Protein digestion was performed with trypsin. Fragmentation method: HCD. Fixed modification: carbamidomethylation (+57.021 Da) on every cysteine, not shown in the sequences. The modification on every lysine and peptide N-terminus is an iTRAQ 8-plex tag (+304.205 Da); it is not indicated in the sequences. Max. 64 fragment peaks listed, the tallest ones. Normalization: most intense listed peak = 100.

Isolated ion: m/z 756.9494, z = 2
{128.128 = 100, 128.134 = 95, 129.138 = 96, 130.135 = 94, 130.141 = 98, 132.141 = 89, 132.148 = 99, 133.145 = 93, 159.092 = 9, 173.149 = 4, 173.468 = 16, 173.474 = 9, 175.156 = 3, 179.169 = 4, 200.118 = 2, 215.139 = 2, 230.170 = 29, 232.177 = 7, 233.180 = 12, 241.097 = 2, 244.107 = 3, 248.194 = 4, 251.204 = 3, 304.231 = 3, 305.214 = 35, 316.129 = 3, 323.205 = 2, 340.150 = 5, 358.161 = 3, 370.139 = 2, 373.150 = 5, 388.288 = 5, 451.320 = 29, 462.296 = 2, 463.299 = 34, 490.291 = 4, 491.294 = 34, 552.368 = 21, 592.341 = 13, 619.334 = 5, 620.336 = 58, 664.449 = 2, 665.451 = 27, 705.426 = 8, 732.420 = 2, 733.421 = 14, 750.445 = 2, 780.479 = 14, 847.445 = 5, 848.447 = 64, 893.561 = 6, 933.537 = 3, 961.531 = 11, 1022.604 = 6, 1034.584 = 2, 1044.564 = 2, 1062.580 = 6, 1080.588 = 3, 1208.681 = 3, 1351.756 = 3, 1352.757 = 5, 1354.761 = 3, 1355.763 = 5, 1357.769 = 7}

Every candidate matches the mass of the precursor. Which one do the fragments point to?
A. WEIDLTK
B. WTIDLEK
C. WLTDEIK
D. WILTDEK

The answer is A, WEIDLTK. Ion matches (b and y): 12 for A, 7 for B, 5 for C and 5 for D.

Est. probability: 99%
Ions assigned: 451.32 = y1, 552.37 = y2, 665.45 = y3, 780.48 = y4, 893.56 = y5, 1022.60 = y6, 491.29 = b1, 620.34 = b2, 733.42 = b3, 848.45 = b4, 961.53 = b5, 1062.58 = b6, 1044.56 = b6-H2O, 463.30 = a1, 592.34 = a2, 705.43 = a3, 933.54 = a5, 1034.58 = a6, 340.15 = EID-H2O internal, 358.16 = EID internal, 159.09 = imm(W), 305.21 = tag ion